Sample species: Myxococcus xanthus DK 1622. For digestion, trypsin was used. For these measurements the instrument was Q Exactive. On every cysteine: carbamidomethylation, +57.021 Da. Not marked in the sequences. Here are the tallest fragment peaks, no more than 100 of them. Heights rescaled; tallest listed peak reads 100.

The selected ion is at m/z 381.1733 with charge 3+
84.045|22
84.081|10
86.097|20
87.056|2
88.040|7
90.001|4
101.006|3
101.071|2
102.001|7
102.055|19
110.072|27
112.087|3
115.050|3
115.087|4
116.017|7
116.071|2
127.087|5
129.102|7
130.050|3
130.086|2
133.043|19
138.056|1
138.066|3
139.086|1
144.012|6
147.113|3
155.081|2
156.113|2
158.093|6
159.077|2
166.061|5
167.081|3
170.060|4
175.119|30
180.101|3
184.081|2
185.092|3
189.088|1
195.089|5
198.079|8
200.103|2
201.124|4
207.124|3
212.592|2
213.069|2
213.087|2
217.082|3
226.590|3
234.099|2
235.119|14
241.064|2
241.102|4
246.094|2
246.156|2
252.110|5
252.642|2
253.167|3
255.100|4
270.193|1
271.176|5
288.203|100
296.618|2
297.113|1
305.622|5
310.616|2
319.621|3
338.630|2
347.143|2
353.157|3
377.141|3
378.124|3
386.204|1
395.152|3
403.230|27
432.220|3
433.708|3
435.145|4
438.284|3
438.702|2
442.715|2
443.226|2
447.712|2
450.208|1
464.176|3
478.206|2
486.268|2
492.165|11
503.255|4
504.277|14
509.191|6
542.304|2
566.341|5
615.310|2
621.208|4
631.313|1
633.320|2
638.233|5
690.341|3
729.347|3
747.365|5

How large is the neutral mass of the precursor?
The calculation (m/z − 1.00728) × 3 returns 1140.498 Da.

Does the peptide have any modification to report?
Modifications to report: none.

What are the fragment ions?
84.045,imm E-H2O
86.097,imm L/I
87.056,int(GG-CO)
88.040,imm D
102.055,imm E
110.072,imm H
112.087,imm R-NH3
115.050,int(GG)
133.043,a1+
158.093,y1-NH3+
175.119,y1+
189.088,int(TD-CO)
195.089,int(HG)
198.079,b3++
207.124,int(PH-CO)
217.082,int(TD)
226.590,b4++
235.119,int(PH)
246.094,b5-H2O++
252.110,int(HGG)
252.642,y4++
255.100,b5++
271.176,y2-NH3+
288.203,y2+
310.616,b6-H2O++
319.621,b6++
377.141,b3-H2O+
386.204,y3-NH3+
395.152,b3+
403.230,y3+
433.708,y8-H2O++
442.715,y8++
478.206,int(PHGGE)
486.268,y4-H2O+
504.277,y4+
509.191,b5+
615.310,y5-H2O+
633.320,y5+
638.233,b6+
690.341,y6+
729.347,y7-H2O+
747.365,y7+

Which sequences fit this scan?
CPHGGETDLR (almost certain)
Apparently also in the isolation window: IRPAAGAAQER [z=3] - b2+ 270.193, y3+ 432.220, b4+ 438.284, y4+ 503.255, b6+ 566.341, y6+ 631.313